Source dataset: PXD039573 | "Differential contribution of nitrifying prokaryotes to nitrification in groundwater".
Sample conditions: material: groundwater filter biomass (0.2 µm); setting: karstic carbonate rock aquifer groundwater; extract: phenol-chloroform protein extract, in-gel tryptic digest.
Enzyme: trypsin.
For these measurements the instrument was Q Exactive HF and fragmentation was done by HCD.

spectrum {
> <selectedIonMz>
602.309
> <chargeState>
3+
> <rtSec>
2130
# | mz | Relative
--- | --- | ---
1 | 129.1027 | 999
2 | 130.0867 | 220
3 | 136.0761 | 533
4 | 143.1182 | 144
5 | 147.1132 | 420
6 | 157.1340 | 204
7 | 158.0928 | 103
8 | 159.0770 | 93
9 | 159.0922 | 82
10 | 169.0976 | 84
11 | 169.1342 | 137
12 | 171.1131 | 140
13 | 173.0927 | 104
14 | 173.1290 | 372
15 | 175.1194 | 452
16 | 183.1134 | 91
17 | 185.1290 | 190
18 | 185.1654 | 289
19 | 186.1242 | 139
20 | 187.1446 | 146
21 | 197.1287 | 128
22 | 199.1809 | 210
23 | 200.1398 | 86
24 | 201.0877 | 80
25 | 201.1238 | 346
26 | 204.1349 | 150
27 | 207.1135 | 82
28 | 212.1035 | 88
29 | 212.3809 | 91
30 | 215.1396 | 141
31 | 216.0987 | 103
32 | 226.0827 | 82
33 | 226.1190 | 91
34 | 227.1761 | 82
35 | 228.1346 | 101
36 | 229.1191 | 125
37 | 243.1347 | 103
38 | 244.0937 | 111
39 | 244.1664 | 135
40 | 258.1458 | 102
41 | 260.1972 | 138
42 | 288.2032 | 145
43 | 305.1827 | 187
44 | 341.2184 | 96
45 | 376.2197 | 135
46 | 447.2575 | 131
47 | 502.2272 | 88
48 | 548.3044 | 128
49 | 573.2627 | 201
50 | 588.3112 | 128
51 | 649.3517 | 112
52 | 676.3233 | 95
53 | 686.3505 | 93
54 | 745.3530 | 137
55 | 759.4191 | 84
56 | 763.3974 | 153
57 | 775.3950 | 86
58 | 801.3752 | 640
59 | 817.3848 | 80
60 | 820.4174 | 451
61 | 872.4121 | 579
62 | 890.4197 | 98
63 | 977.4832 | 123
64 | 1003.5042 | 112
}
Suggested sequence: ERTDALDALGNTTAATGK
Confidence in the match: very high, 99%
Modifications: none; Calculated mass: 1803.8963 Da; Matched intensity: 42%; Cleavages seen: 14 of 17; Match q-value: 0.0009; Precursor neutral mass: 1803.905 Da; Order taken from the database: E1-D4
What each peak is: 147.1132 is y1, 204.1349 is y2, 305.1827 is y3, 376.2197 is y4, 447.2575 is y5, 548.3044 is y6, 649.3517 is y7, 763.3974 is y8, 820.4174 is y9, 502.2272 is b4, 573.2627 is b5, 686.3505 is b6, 801.3752 is b7, 872.4121 is b8, 129.1027 is y1-H2O, 130.0867 is y1-NH3, 186.1242 is y2-H2O